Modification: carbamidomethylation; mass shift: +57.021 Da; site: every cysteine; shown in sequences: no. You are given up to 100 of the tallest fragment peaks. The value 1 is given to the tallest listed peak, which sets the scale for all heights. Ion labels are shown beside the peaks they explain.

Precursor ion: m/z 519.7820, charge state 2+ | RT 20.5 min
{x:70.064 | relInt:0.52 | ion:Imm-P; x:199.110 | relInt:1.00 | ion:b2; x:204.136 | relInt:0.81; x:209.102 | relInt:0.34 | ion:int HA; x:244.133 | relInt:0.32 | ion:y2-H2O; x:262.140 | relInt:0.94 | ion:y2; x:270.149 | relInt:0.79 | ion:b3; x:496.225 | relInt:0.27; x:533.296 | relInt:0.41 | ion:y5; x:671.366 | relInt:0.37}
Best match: TPAVHASLDK (0.45)

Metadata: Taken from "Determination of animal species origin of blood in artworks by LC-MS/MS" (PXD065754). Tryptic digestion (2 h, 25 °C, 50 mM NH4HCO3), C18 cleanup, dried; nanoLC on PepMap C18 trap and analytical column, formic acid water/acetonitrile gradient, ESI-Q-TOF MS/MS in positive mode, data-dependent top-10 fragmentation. Conditions of this sample: extract: tryptic peptide digest. Enzymatic digestion was performed using trypsin. Instrument used: timsTOF HT.